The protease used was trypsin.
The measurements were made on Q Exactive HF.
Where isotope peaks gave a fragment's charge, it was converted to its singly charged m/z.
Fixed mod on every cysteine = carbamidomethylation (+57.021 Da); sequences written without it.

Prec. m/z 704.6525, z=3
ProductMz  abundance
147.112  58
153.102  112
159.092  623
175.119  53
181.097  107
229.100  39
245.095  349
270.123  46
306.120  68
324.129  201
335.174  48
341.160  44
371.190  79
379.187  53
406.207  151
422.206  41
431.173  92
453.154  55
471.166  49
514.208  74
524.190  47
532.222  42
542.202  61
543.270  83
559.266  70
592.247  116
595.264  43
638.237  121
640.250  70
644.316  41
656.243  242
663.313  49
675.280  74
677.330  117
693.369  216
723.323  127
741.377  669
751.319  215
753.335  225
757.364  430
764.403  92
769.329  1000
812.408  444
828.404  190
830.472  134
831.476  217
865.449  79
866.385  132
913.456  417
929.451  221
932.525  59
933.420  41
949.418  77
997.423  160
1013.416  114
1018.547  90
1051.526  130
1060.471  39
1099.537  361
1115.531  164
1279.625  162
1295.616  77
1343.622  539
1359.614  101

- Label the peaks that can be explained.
  769.329 = b8; 741.377 = y7; 159.092 = imm. W; 1343.622 = y12; 812.408 = y8; 757.364 = y14++; 913.456 = y9; 1099.537 = y10; 245.095 = internal PM(ox); 656.243 = b7; 751.319 = b8-H2O; 324.129 = b3; 1279.625 = y12-CH4SO; 406.207 = y4; 866.385 = b9; 638.237 = b7-H2O; 592.247 = b7-CH4SO; 1013.416 = b10; 431.173 = internal PM(ox)W; 543.270 = y5; 371.190 = y7++; 949.418 = b10-CH4SO; 514.208 = a5; 306.120 = b3-H2O; 542.202 = b5; 147.112 = y1; 453.154 = b4-H2O; 471.166 = b4; 663.313 = y12-H2O++; 335.174 = y3; 524.190 = b5-H2O; 595.264 = internal PTHAGM; 532.222 = internal PM(ox)WT; 644.316 = y6

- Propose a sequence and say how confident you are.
  EGHM(ox)AGGIPM(ox)WTAPTHAGMK - 85% / EGHM(ox)AGGIPMW(ox)TAPTHAGMK - 10%
The site of the modification is ambiguous.